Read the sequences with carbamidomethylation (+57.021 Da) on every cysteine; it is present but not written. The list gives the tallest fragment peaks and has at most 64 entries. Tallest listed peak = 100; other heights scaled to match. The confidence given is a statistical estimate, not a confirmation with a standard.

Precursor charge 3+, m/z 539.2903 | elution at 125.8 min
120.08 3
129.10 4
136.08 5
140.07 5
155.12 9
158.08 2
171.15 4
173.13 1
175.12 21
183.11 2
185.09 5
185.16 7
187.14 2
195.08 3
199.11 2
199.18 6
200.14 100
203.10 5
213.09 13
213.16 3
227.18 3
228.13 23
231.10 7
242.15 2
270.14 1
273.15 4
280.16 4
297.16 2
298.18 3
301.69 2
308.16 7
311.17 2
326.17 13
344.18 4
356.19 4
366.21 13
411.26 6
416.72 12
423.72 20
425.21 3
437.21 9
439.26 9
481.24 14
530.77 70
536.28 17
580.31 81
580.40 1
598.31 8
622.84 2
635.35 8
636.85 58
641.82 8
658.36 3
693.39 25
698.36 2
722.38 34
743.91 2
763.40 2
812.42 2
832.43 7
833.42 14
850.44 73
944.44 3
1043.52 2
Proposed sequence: ETILVVDDEASIRR
Posterior probability: 90%
Could also be: none
Mods: none | Chemical formula: C68H118N20O25 | Calculated mass: 1614.8577 Da | Precursor error: -5.3 ppm | Cleavages seen: 10 of 13 | Order not shown by the fragments: A10-R13
Identified fragments: 175.12 -> y1, 185.16 -> internal LV-CO, 199.18 -> internal IL-CO, 203.10 -> a2, 213.09 -> b2-H2O, 213.16 -> internal LV, 227.18 -> internal IL, 231.10 -> b2, 301.69 -> y5 2+, 326.17 -> b3-H2O, 344.18 -> b3, 366.21 -> y6 2+, 423.72 -> y7 2+, 439.26 -> b4-H2O, 481.24 -> y8 2+, 530.77 -> y9 2+, 580.31 -> y10 2+, 636.85 -> y11 2+, 693.39 -> y12 2+, 743.91 -> y13 2+, 944.44 -> y8-NH3

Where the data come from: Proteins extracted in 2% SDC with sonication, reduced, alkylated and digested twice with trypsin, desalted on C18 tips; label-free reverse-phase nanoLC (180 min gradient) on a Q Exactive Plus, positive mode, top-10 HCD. Conditions of this sample: organism: Synechococcus; treatment: uninfected. Proteolysis: trypsin. The data were collected using HCD fragmentation.